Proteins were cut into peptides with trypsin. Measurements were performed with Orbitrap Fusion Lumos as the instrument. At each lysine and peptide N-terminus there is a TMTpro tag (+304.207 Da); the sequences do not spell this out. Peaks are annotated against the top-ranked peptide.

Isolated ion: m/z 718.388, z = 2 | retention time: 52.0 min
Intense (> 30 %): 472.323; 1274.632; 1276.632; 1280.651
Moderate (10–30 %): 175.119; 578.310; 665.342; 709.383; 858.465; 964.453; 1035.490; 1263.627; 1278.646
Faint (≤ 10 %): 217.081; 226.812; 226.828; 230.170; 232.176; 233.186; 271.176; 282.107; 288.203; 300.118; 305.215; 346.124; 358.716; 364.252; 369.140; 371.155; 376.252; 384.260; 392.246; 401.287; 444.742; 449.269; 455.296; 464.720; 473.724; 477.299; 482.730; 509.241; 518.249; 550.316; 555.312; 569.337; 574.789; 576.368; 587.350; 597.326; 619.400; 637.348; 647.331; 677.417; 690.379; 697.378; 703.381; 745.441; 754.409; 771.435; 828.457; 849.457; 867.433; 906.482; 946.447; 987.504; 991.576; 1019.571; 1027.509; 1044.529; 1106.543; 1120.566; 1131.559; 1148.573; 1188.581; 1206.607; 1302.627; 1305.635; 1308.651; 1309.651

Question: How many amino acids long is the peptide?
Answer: 11 amino acid residues.

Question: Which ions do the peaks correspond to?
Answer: y1 at 175.119, y2-NH3 at 271.176, internal PSD-H2O at 282.107, y2 at 288.203, internal PSD at 300.118, cleaved tag at 305.215, a1 at 364.252, internal GESP at 371.155, y3-NH3 at 384.260, b1 at 392.246, y3 at 401.287, b2 at 449.269, y4-NH3 at 455.296, y4 at 472.323, a3 at 550.316, y5-H2O at 569.337, b3 at 578.310, y5 at 587.350, internal PSDALL at 597.326, a4 at 637.348, b4-H2O at 647.331, b4 at 665.342, parent-H2O++ at 709.383, y7-NH3 at 754.409, y7 at 771.435, y8 at 858.465, b7-H2O at 946.447, b7 at 964.453, y9 at 987.504, y10-NH3 at 1027.509, b8 at 1035.490, y10 at 1044.529, b9 at 1148.573

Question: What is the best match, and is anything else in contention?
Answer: SGESPSDALLR
Est. probability: 99%
Alternative assignments: none

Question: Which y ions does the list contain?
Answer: y1, y2, y3, y4, y5, y7, y8, y9 and y10.

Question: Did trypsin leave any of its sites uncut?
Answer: None.

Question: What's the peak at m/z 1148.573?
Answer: m/z 1148.573 is identified as b9, representing the first 9 residues (SGESPSDAL), charge 1+.